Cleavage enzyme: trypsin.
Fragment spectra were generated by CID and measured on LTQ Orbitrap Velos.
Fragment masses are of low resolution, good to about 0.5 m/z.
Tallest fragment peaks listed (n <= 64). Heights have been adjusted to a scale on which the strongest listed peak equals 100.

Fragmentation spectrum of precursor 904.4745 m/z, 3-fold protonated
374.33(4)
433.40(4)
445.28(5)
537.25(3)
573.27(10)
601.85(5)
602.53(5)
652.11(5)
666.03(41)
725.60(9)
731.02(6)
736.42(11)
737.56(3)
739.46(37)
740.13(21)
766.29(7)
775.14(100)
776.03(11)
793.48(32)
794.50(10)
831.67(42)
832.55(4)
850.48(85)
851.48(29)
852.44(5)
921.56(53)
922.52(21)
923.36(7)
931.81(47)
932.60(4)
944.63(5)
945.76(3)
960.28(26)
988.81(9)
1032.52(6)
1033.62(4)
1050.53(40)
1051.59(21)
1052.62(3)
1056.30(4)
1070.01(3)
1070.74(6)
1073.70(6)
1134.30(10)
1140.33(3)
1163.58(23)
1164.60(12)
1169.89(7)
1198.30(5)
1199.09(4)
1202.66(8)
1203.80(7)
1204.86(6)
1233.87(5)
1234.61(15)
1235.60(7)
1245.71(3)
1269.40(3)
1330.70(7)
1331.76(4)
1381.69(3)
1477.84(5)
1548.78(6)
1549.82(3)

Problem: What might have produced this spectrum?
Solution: (itraq8)-QLRELEEQFALEAGGYQAGAAR
P(correct): 99%

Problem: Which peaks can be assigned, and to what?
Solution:
374.33,y4+
445.28,y5+
573.27,y6+
736.42,y7+
793.48,y8+
850.48,y9+
921.56,y10+
1050.53,y11+
1163.58,y12+
1234.61,y13+
1381.69,y14+
1140.33,y21++
433.40,b1+
944.63,b5+
1073.70,b6+
1202.66,b7+
601.85,b7++
1330.70,b8+
666.03,b8++
1477.84,b9+
739.46,b9++
1548.78,b10+
775.14,b10++
831.67,b11++
931.81,b13++
960.28,b14++
988.81,b15++
1070.01,b16++
1134.30,b17++
1169.89,b18++
1198.30,b19++
1233.87,b20++
1269.40,b21++
1032.52,y11-H2O+
737.56,y7+ isotope
794.50,y8+ isotope
851.48,y9+ isotope
922.52,y10+ isotope
945.76,b5+ isotope
1033.62,y11-H2O+ isotope
1051.59,y11+ isotope
1164.60,y12+ isotope
1235.60,y13+ isotope
1331.76,b8+ isotope
1549.82,b10+ isotope

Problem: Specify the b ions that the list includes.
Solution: b1, b5, b6, b7, b8, b9, b10, b11, b13, b14, b15, b16, b17, b18, b19, b20 and b21.

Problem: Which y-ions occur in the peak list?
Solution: y4, y5, y6, y7, y8, y9, y10, y11, y12, y13, y14 and y21.

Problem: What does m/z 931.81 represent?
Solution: m/z 931.81: b13++, the first 13 residues (QLRELEEQFALEA), charge 2+.